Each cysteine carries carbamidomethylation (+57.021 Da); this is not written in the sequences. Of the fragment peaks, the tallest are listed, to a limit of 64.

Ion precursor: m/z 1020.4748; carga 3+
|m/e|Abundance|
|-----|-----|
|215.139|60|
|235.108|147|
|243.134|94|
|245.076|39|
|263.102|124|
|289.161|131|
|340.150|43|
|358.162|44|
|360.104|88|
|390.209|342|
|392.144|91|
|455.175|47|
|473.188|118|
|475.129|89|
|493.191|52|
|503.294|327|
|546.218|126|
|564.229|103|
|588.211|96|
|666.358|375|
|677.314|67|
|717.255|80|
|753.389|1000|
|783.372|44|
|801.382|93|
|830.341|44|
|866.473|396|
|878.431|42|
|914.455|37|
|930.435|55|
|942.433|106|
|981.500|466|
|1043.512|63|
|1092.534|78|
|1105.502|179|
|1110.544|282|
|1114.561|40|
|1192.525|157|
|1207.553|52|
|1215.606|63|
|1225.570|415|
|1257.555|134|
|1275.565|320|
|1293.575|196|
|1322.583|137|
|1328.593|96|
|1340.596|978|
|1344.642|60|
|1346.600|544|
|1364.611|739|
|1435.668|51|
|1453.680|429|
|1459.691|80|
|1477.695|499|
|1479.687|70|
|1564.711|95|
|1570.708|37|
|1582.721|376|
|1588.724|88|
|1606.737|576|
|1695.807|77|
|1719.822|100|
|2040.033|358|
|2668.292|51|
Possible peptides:
* DFETAIQHYSTAIEIDDEDISYLTNR: confident
Molecular formula: C133H199N33O50 | Error: -0.6 ppm | Observed mass: 3058.403 Da | Order not shown by the fragments: D1-F2, Q7-H8, N25-R26
Marked peaks: 289.161 = y2, 390.209 = y3, 503.294 = y4, 666.358 = y5, 753.389 = y6, 866.473 = y7, 981.500 = y8, 1110.544 = y9, 1225.570 = y10, 1340.596 = y11, 1453.680 = y12, 1582.721 = y13, 1695.807 = y14, 2668.292 = y23, 263.102 = b2, 392.144 = b3, 493.191 = b4, 564.229 = b5, 677.314 = b6, 942.433 = b8, 1105.502 = b9, 1192.525 = b10, 1293.575 = b11, 1364.611 = b12, 1477.695 = b13, 1606.737 = b14, 1719.822 = b15, 1092.534 = y9-H2O, 1207.553 = y10-H2O, 1322.583 = y11-H2O, 1435.668 = y12-H2O, 1564.711 = y13-H2O, 546.218 = b5-H2O, 1275.565 = b11-H2O, 1346.600 = b12-H2O, 1459.691 = b13-H2O, 1588.724 = b14-H2O, 235.108 = a2, 215.139 = int. LT, 243.134 = int. IE, 245.076 = int. DE, 340.150 = int. EID-H2O, 358.162 = int. EID, 360.104 = int. DDE, 473.188 = int. EIDD, 475.129 = int. DDED

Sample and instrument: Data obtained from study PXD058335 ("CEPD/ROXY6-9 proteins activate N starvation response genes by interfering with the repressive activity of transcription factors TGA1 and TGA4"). Sample organism: Arabidopsis thaliana. The sample: strain: Col-0; material: root; treatment: biotin 150 µM, 1 h; extract: streptavidin pull-down of biotinylated proteins. Proteolysis: trypsin. Tandem mass spectra were obtained on Q Exactive HF. Fragment peaks have been charge-reduced to 1+ wherever their charge could be determined.